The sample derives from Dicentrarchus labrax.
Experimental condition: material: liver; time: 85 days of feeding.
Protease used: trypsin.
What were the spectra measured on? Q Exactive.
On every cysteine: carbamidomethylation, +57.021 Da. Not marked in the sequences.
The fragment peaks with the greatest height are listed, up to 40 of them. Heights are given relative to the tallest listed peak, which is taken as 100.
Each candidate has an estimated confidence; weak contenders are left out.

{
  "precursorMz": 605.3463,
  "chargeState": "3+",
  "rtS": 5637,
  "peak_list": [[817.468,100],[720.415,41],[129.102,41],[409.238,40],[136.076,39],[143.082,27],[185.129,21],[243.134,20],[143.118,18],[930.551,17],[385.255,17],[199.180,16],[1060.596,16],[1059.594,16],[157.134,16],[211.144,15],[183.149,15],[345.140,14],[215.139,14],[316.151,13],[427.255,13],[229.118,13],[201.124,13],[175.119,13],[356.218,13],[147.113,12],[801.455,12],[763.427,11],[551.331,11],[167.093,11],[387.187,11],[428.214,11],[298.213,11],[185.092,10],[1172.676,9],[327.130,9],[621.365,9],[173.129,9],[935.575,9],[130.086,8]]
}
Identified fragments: 143.082 b2, 157.134 internal-IA-CO, 175.119 y1, 183.149 internal-LP-CO, 185.129 internal-IA, 201.124 internal-DI-CO, 211.144 internal-LP, 215.139 internal-IE-CO, 229.118 internal-DI, 243.134 internal-IE, 298.213 internal-IAL, 316.151 internal-SDI, 327.130 b4-H2O, 345.140 b4, 356.218 internal-LIE, 385.255 y3, 387.187 internal-ASDI, 409.238 y7^2, 427.255 internal-ALIE, 720.415 y6, 817.468 y7, 930.551 y8, 1059.594 y9, 1060.596 y9 isotope, 1172.676 y10
Best match: AASDIALIELPPTHPIR
How sure: confident, 99%
Modified residues: none; Molecular formula: C82H136N22O24; Mass error: +4.0 ppm; Matched intensity: 69%; Bond coverage: 9 of 16